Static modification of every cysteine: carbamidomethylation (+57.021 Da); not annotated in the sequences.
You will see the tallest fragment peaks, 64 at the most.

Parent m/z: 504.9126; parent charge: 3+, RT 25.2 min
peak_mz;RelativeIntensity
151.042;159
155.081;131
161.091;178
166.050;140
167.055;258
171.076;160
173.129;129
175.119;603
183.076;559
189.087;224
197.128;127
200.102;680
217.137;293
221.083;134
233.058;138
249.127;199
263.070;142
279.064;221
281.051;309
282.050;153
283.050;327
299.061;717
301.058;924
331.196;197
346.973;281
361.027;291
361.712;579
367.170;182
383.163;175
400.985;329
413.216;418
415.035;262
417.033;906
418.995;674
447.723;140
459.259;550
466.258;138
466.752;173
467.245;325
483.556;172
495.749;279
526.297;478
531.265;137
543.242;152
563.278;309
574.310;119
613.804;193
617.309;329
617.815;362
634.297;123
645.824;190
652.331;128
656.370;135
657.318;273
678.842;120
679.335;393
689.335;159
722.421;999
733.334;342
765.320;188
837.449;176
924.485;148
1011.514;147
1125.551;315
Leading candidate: AQSTGGSSDPVLHEK
How sure: almost certain
Chemical formula: C62H101N19O25; Calculated monoisotopic mass: 1511.7216 Da; Precursor mass error: -3.7 ppm; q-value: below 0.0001; Measured neutral mass: 1511.716 Da
Assignments: b2-NH3 = 183.076; b2 = 200.102; y6(2+) = 361.712; y3 = 413.216; y4 = 526.297; y11(2+) = 563.278; y12(2+) = 613.804; y13(2+) = 657.318; y6 = 722.421; y7 = 837.449; y8 = 924.485; y9 = 1011.514; y11 = 1125.551

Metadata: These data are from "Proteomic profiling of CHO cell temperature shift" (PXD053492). The sample material stems from Cricetulus griseus. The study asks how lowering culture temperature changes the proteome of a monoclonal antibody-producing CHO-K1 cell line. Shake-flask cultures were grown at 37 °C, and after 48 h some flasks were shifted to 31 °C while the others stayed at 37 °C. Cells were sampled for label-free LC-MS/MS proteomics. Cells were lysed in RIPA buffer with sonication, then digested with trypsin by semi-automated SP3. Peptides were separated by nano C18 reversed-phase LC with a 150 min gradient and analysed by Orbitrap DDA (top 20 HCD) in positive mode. The sample: strain: CHO-K1 (monoclonal antibody producing); material: cells; medium: SFM-II; treatment: temperature shift to 31 °C. Protease used: trypsin. Fragmentation: HCD; instrument: Orbitrap Eclipse.